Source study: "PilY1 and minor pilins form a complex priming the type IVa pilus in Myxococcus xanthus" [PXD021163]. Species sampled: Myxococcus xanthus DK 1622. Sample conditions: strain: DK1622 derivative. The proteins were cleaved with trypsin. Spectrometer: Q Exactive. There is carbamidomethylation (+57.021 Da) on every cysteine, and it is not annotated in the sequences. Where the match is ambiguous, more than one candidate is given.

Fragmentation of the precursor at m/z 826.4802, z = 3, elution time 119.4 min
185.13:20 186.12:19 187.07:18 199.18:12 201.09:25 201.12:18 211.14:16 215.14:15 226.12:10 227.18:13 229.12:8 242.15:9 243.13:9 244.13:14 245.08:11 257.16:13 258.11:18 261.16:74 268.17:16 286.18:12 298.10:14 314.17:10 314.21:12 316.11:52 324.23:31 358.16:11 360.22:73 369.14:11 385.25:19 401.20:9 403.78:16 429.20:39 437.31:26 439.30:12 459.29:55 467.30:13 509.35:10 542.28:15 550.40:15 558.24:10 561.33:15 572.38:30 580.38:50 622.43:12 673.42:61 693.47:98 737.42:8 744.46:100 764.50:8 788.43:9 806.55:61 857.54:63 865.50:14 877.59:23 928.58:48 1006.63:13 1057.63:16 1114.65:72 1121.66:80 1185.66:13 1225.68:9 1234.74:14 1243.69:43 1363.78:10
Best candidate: AGKPLLIIAEDIEGEALATLVVNK
Match confidence: 99%
Modifications: none
Error: +1.4 ppm
Intensity explained: 92%
Backbone bonds with an ion: 19 of 23
Protein match: Chaperonin GroEL 2 (groEL2, Q1D2S1)
Protein positions: 242-265
Organism: Myxococcus xanthus
Observed mass: 2476.419 Da
Assignments:
185.13 20 int(IA)
186.12 19 int(GK)
187.07 18 int(EG)
199.18 12 int(LL-28)
201.09 25 int(AE)
201.12 18 int(DI-28)
211.14 16 int(PL)
215.14 15 int(TL)
226.12 10 ?
227.18 13 int(LL)
229.12 8 int(DI)
242.15 9 ?
243.13 9 int(IE)
244.13 14 y2-17
245.08 11 int(ED)
257.16 13 b3
258.11 18 int(GEA)
261.16 74 y2
268.17 16 int(LAT-18)
286.18 12 int(LAT)
298.10 14 int(AED-18)
314.17 10 int(IAE)
314.21 12 int(TLV)
316.11 52 int(AED)
324.23 31 int(PLL)
358.16 11 int(EDI)
360.22 73 y3
369.14 11 ?
385.25 19 int(ATLV)
401.20 9 ?
403.78 16 b8^2+
429.20 39 int(IAED)
437.31 26 int(PLLI)
439.30 12 b9^2+
459.29 55 y4
467.30 13 b5
509.35 10 ?
542.28 15 ?
550.40 15 int(PLLII)
558.24 10 ?
561.33 15 b11^2+
572.38 30 y5
580.38 50 b6
622.43 12 ?
673.42 61 y6
693.47 98 b7
737.42 8 ?
744.46 100 y7
764.50 8 ?
788.43 9 ?
806.55 61 b8
857.54 63 y8
865.50 14 ?
877.59 23 b9
928.58 48 y9
1006.63 13 b10
1057.63 16 y10
1114.65 72 y11
1121.66 80 b11
1185.66 13 ?
1225.68 9 y12-18
1234.74 14 b12
1243.69 43 y12
1363.78 10 b13